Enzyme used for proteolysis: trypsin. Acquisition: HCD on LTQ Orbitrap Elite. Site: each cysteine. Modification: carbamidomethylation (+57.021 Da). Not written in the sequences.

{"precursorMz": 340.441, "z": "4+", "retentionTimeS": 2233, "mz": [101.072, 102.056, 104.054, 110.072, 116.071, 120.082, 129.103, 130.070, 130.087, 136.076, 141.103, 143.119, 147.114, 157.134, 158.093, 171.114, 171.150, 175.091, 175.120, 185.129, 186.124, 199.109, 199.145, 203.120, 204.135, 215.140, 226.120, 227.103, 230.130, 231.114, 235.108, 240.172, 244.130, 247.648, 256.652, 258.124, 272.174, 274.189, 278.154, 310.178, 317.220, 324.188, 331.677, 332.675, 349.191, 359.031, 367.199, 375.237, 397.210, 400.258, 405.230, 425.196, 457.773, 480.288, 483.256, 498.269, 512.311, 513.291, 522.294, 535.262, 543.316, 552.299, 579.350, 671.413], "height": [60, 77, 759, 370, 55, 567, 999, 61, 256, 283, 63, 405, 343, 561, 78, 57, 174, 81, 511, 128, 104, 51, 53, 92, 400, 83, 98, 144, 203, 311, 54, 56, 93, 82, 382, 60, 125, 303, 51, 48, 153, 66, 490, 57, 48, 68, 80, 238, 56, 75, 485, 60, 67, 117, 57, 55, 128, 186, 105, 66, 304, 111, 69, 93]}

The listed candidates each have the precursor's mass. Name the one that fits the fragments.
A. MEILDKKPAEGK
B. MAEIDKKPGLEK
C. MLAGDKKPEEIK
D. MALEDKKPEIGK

Answer: D, MALEDKKPEIGK.

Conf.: 99%
Annotation: 102.056 -> immonium E, 104.054 -> immonium M, 129.103 -> y1-18, 130.087 -> y1-17, 147.114 -> y1, 175.091 -> a2, 186.124 -> y2-18, 204.135 -> y2, 317.220 -> y3, 397.210 -> internal PEIG, 400.258 -> y7^2, 457.773 -> y8^2, 513.291 -> y9-18^2, 522.294 -> y9^2, 543.316 -> y5, 671.413 -> y6